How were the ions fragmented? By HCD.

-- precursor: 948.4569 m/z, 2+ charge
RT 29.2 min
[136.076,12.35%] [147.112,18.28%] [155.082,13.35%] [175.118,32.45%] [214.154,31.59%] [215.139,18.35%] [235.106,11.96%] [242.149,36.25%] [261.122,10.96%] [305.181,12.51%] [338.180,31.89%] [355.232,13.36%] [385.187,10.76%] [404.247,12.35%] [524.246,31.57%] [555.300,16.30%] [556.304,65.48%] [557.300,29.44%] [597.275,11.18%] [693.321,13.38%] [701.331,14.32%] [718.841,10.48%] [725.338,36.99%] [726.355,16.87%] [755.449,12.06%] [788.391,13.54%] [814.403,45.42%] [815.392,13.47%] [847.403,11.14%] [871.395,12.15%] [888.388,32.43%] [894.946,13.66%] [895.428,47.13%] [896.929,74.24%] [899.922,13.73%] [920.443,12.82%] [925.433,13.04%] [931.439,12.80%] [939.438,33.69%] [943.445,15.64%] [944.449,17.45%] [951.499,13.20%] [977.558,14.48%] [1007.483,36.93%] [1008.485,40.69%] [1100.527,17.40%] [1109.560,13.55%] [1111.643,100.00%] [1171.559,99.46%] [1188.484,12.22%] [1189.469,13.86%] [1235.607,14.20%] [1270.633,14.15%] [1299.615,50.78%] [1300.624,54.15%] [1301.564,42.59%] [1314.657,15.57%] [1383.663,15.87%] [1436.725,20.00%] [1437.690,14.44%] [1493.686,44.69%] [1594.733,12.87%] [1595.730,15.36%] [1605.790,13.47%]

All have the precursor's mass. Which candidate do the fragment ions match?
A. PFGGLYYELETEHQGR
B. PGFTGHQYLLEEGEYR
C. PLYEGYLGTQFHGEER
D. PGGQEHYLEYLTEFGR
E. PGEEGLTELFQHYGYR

B fits best. How many b and y ions match? 3 for A, 15 for B, 2 for C, 3 for D and 4 for E.

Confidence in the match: probable, 90%
Assignments:
- immonium Y, 136.08
- b2+, 155.08
- y1+, 175.12
- y2+, 338.18
- b4-H2O+, 385.19
- y4+, 524.25
- b6+, 597.28
- y11++, 718.84
- b7+, 725.34
- b8+, 888.39
- y7+, 895.43
- y15++, 899.92
- precursor-H2O++, 939.44
- y8+, 1008.49
- y9+, 1171.56
- y10+, 1299.62
- y10+ isotope, 1300.62
- y12+, 1493.69
- y13+, 1594.73
- y13+ isotope, 1595.73